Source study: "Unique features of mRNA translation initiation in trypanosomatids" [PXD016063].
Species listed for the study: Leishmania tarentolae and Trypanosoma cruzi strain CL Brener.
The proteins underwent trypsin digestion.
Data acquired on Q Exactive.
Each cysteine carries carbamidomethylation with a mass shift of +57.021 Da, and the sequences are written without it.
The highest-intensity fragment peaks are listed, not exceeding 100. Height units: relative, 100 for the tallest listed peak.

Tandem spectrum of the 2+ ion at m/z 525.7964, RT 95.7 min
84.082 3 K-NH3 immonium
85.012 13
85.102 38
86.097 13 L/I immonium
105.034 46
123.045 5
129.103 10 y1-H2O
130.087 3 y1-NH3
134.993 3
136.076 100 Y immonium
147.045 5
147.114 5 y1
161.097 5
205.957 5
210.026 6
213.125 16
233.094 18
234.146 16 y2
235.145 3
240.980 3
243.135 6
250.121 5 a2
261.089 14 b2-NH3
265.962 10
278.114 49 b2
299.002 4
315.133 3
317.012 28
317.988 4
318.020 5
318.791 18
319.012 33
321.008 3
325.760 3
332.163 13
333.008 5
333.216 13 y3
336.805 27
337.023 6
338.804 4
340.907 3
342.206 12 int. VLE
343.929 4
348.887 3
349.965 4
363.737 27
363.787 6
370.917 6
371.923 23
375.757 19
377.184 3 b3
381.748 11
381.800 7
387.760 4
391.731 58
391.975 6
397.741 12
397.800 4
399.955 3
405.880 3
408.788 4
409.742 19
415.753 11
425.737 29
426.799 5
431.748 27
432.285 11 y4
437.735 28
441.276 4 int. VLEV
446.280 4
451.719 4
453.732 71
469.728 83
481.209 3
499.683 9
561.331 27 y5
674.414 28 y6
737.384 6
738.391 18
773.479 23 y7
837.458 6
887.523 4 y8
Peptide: YNVLEVVSK (very high, 99%)
Mods: none
Elemental formula: C48H79N11O15
Theoretical neutral mass: 1049.5757 Da
Mass error: +2.4 ppm
Share of listed intensity explained: 28%
Backbone bonds with an ion: 8 of 8
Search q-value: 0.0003
Residues whose order the peaks leave open: none